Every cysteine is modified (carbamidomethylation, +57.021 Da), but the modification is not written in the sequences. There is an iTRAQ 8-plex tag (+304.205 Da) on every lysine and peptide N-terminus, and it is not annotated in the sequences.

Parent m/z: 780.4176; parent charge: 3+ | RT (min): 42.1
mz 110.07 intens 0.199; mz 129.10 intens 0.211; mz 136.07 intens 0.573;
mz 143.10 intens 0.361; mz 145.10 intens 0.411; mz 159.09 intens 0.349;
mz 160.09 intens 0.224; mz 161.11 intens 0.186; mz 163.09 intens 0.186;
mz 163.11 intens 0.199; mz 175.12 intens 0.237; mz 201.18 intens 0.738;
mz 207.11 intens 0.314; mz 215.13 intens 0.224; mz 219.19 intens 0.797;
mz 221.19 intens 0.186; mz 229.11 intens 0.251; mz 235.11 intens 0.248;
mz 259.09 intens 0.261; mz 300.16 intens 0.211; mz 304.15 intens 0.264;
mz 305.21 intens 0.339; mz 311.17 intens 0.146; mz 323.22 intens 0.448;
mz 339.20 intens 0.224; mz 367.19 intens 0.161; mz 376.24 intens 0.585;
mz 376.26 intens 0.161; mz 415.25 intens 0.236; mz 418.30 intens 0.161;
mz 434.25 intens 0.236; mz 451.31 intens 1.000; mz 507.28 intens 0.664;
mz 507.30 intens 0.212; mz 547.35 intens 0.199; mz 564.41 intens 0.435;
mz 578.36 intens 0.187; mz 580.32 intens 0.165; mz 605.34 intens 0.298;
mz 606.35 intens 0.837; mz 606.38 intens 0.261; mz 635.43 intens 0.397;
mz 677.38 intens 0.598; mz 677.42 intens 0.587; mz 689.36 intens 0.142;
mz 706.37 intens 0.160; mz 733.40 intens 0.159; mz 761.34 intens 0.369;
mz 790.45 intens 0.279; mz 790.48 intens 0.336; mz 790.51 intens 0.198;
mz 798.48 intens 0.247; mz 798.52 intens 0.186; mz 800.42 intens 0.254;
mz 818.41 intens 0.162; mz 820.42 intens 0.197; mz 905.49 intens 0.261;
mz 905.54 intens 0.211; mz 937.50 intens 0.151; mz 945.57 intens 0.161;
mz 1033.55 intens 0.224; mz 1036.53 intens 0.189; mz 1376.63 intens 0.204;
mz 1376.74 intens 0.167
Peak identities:
136.07  Imm-Y
305.21  cleaved tag
376.24  b(1)
451.31  y(1)
507.28  b(2)
564.41  y(2)
578.36  a(3)
606.35  b(3)
635.43  y(3)
677.38  b(4)
790.48  b(5)
798.48  y(4)
905.49  b(6)
945.57  y(5)
1376.63  b(11)-H2O
Peptide matches:
#1 AMVAIDESEGSFYALK, probability 99%
Calculated mass: 2338.2340 Da
Intensity explained: 35%
Cleavages seen: 11 of 15
Stretches of unproven order: E7-S11

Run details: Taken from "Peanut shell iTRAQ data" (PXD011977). This sample is of Arachis hypogaea origin. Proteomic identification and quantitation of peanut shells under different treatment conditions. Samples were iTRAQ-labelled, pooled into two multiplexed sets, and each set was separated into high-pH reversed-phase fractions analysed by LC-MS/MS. Sample conditions: run type: fraction series; material: shell; extract: high-pH reversed-phase peptide fraction; itraq channels: mixed treatment conditions. Digestion was done with trypsin. What were the spectra measured on? TripleTOF 5600.